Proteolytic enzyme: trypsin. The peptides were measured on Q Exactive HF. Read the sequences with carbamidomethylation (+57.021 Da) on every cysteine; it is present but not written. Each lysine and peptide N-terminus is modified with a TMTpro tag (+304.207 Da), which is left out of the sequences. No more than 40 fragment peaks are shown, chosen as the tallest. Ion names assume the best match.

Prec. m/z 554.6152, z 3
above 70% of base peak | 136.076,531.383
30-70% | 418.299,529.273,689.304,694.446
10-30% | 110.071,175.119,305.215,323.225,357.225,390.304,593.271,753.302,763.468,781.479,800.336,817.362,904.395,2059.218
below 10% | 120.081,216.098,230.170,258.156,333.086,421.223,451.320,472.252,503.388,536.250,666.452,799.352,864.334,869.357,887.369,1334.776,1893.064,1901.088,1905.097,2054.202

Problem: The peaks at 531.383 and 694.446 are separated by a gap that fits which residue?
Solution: With a residue mass of 163.063, tyrosine (Y) matches the gap of 163.063.

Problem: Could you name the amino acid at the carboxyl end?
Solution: It is arginine (R).

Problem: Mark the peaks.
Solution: 136.076 = immonium Y, 175.119 = y1+, 216.098 = internal-SQ, 258.156 = y2-CH4SO+, 305.215 = intact tag, 333.086 = internal-CGD, 357.225 = y3-CH4SO+, 390.304 = a1+, 418.299 = b1+, 421.223 = y3+, 472.252 = y4-CH4SO+, 503.388 = a2+, 529.273 = y5-CH4SO+, 531.383 = b2+, 536.250 = y4+, 593.271 = y5+, 666.452 = a3+, 689.304 = y6-CH4SO+, 694.446 = b3+, 753.302 = y6+, 763.468 = b4-H2O+, 781.479 = b4+, 817.362 = y7-CH4SO+, 864.334 = y7-NH3+, 904.395 = y8-CH4SO+

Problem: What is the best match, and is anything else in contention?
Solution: ILYSQCGDVM[Oxidation]R
Certainty: 99%